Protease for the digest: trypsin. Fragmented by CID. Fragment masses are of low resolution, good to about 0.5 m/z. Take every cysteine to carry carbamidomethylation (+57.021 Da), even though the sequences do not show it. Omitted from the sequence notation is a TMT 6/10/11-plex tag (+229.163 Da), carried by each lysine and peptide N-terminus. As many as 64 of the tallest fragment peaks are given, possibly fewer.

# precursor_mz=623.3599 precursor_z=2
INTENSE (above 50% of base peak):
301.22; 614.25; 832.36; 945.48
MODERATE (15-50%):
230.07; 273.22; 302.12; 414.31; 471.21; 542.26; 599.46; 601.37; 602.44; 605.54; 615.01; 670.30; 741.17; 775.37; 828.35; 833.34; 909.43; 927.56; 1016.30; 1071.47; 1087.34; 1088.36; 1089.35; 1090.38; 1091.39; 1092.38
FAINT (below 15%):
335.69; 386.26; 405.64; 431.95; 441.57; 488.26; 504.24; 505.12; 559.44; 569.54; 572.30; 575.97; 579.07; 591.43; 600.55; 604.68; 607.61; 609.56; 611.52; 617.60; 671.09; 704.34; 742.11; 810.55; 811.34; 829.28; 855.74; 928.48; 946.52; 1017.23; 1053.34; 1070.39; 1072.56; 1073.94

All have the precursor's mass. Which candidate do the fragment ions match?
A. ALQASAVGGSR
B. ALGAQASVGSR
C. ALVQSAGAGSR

ALGAQASVGSR (B). Ion matches (b and y): 9 for A, 15 for B and 7 for C.

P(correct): 99%
Assignments: a1 273.22, b1 301.22, a2 386.26, b2 414.31, b3 471.21, y5-NH3 488.26, y5 505.12, b4 542.26, p-H2O 2+ 614.25, b5 670.30, y7 704.34, y8 775.37, b7-H2O 810.55, b7 828.35, b7 isotope 829.28, y9 832.36, y9 isotope 833.34, b8-H2O 909.43, b8 927.56, y10 945.48, y10 isotope 946.52, b10-H2O 1053.34, b10 1071.47, b10 isotope 1072.56